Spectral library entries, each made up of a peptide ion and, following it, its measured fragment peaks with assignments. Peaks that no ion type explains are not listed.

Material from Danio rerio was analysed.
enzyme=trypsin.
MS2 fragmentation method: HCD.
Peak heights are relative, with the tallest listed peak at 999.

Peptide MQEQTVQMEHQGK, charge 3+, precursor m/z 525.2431
204.135 357 y_2
212.104 283 internal-QT-H2O
230.114 211 internal-QT
240.099 462 internal-QE-H2O
243.080 358 b_2-NH3
258.109 474 internal-QE
260.107 685 b_2
266.125 291 internal-HQ
314.183 231 y_3-H2O
315.167 306 y_3-NH3
332.194 417 y_3
389.150 287 b_3
420.196 279 y_7-H2O^2
420.689 338 y_7-NH3^2
469.252 731 y_4
584.780 214 y_10-NH3^2
598.295 566 y_5
600.247 212 b_5-H2O
618.258 240 b_5
648.806 164 y_11-H2O^2
713.332 240 y_12-NH3^2
729.337 999 y_6
839.385 403 y_7-H2O
840.370 978 y_7-NH3
857.396 972 y_7
956.465 450 y_8
1057.513 474 y_9
Confidence: 99%

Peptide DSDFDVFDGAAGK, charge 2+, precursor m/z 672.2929
147.113 338 y_1
175.072 474 a_2
185.056 669 b_2-H2O
187.108 115 y_2-NH3
203.067 361 b_2
204.135 364 y_2
235.108 348 internal-DF-CO
263.103 279 internal-DF
275.172 475 y_3
300.083 778 b_3-H2O
318.094 654 b_3
346.209 124 y_4
378.131 313 internal-DFD
403.231 579 y_5
518.259 430 y_6
580.189 147 b_5
665.327 999 y_7
764.396 575 y_8
879.422 863 y_9
1026.492 301 y_10
1141.518 131 y_11
Confidence: 99%

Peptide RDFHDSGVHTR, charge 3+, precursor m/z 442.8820
175.120 566 y_1
207.117 493 y_3^2
272.136 587 b_2
276.168 267 y_2
278.636 637 b_4^2
285.162 94 y_5^2
328.678 254 y_6^2
336.149 999 b_5^2
370.661 138 b_6-H2O^2
379.665 256 b_6^2
391.209 254 a_3
396.201 135 y_3-NH3
399.171 257 b_7-H2O^2
408.176 297 b_7^2
413.227 669 y_3
419.205 839 b_3
436.879 179 precursor-H2O^3
437.212 221 precursor-NH3^3
454.722 126 y_8^2
512.297 161 y_4
528.267 109 a_4
556.266 212 b_4
569.317 552 y_5
638.338 94 y_6-H2O
656.349 839 y_6
671.289 261 b_5
753.366 135 y_7-H2O
771.376 683 y_7
815.344 138 b_7
Confidence: 99%

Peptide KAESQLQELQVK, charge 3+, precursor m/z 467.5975
147.113 412 y_1
200.140 221 b_2
242.151 421 internal-QL
246.182 467 y_2
311.172 177 b_3-H2O
329.183 312 b_3
353.182 311 internal-LQE-H2O
356.230 198 y_3-H2O
357.213 294 y_3-NH3
371.193 400 internal-LQE
374.241 196 y_3
398.205 257 b_4-H2O
416.212 212 b_4
487.325 497 y_4
526.263 246 b_5-H2O
527.246 407 b_5-NH3
544.274 999 b_5
598.362 160 y_5-H2O
616.368 865 y_5
657.358 396 b_6
726.414 150 y_6-H2O
727.401 843 y_6-NH3
744.426 497 y_6
Confidence: 99%

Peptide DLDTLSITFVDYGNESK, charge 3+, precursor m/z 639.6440
187.145 77 internal-TL-CO
201.124 999 a_2
215.139 61 internal-TL
217.083 132 internal-DT
221.129 169 internal-TF-CO
229.119 243 b_2
234.145 152 y_2
249.124 89 internal-TF
284.161 112 internal-TLS-H2O
302.172 77 internal-TLS
312.156 97 internal-LDT-H2O
330.166 62 internal-LDT
344.146 82 b_3
345.177 69 y_3-H2O
363.190 56 y_3
417.198 55 a_4
427.183 121 b_4-H2O
445.194 139 b_4
477.232 74 y_4
534.253 325 y_5
540.268 86 b_5-H2O
558.279 74 b_5
627.300 107 b_6-H2O
645.310 76 b_6
697.317 395 y_6
795.324 51 y_7-NH3
812.344 634 y_7
911.413 263 y_8
1058.481 150 y_9
1159.529 137 y_10
Confidence: 99%